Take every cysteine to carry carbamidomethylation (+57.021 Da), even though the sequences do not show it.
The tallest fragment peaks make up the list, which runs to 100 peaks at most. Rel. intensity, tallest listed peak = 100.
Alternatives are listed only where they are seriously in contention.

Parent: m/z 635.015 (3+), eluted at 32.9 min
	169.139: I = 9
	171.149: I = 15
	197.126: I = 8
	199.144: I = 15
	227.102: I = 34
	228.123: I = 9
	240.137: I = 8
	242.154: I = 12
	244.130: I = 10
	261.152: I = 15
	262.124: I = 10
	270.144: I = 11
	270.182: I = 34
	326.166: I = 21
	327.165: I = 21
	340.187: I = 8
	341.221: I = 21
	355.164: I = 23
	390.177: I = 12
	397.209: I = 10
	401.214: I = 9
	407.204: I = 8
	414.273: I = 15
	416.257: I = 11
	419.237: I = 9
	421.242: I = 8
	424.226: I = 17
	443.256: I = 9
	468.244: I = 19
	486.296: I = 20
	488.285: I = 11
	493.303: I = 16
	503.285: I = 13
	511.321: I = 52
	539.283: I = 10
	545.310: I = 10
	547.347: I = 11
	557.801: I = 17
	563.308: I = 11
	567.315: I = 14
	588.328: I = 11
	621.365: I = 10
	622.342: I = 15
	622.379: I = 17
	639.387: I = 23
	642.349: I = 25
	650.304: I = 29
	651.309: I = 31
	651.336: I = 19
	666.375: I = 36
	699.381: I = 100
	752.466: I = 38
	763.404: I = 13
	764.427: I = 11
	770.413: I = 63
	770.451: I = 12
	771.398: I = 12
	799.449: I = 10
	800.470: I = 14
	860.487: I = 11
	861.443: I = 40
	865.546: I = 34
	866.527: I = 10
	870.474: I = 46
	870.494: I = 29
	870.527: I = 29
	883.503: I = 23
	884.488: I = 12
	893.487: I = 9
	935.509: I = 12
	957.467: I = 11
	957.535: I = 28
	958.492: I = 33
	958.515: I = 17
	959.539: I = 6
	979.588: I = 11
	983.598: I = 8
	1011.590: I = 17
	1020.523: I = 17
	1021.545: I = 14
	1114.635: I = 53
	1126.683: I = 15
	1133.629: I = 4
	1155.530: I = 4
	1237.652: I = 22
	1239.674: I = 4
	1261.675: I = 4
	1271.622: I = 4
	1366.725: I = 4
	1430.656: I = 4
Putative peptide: VVAAPVEPEQLAGPELQR
How sure: 99%
Next best: none in contention
Modifications: none | Chemical formula: C84H139N23O27 | Monoisotopic mass: 1902.0211 Da | Backbone bonds with an ion: 10 of 17 | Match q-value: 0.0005 | Organism: Mus musculus | Observed mass: 1902.023 Da | Residues whose order the peaks leave open: P5-E7, P8-Q10, L16-R18
Fragment matches:
y6 699.381
y7 770.413
b7 666.375
b3 270.182
y5 642.349
y8 883.503
y11 1237.652
b4 341.221
internal PEQL 468.244
b10 1020.523
b2 199.144
a2 171.149
y3 416.257
internal APVE 397.209
y4 545.310
internal PEQLA 539.283
y17-H2O 2+ 893.487
internal PEL 340.187
b11 1133.629
b13 1261.675

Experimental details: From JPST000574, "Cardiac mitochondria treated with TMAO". The sample material stems from Mus musculus. The study asks whether trimethylamine N-oxide (TMAO), elevated when brown adipose tissue fails in heart failure, impairs cardiac mitochondria. Cardiac mitochondrial fractions from wild-type mice infused with TMAO or PBS were separated by SDS-PAGE; each lane was cut into 7 gel sections and each section digested and injected in duplicate. Experimental condition: run type: fraction series; material: cardiac mitochondria; extract: SDS-PAGE in-gel tryptic digest. Digestion protease: trypsin. For these measurements the instrument was TripleTOF 5600.